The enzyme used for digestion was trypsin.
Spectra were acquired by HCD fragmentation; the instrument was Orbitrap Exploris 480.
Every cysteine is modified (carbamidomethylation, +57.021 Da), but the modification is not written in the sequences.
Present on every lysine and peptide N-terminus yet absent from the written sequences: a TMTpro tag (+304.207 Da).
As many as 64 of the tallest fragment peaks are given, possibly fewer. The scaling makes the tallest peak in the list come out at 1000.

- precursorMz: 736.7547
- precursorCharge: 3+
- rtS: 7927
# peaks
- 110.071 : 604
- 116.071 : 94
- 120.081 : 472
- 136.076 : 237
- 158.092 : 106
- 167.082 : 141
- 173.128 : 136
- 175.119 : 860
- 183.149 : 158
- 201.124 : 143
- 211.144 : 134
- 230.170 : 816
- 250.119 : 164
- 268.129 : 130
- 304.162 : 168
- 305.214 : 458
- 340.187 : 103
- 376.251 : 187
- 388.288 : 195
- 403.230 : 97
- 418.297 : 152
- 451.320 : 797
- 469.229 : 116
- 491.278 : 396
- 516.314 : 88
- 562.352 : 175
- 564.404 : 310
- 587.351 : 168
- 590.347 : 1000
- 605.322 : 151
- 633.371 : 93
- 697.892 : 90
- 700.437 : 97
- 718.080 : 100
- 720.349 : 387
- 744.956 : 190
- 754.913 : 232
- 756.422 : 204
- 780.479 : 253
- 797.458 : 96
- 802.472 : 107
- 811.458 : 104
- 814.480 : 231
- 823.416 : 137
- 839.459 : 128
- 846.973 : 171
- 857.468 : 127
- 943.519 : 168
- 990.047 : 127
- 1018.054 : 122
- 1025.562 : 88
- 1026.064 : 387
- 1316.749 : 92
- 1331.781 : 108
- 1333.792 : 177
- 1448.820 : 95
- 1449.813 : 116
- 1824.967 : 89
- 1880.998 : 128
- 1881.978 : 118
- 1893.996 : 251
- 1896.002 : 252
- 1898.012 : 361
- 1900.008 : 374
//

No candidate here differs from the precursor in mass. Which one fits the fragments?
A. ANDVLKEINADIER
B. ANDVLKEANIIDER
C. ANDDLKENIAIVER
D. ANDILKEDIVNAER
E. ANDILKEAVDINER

C fits best. b and y ions with a match: 5 for A, 5 for B, 18 for C, 5 for D and 5 for E.

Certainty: 98%
Peak assignments:
* 158.092 = y1-17
* 175.119 = y1
* 304.162 = y2
* 305.214 = cleaved tag
* 376.251 = b1
* 403.230 = y3
* 516.314 = y4
* 587.351 = y5
* 605.322 = b3
* 633.371 = b6^2+
* 697.892 = b7^2+
* 700.437 = y6
* 720.349 = b4
* 744.956 = y10^2+
* 754.913 = b8^2+
* 797.458 = y7-17
* 802.472 = y11^2+
* 811.458 = b9^2+
* 814.480 = y7
* 846.973 = b10^2+
* 943.519 = y8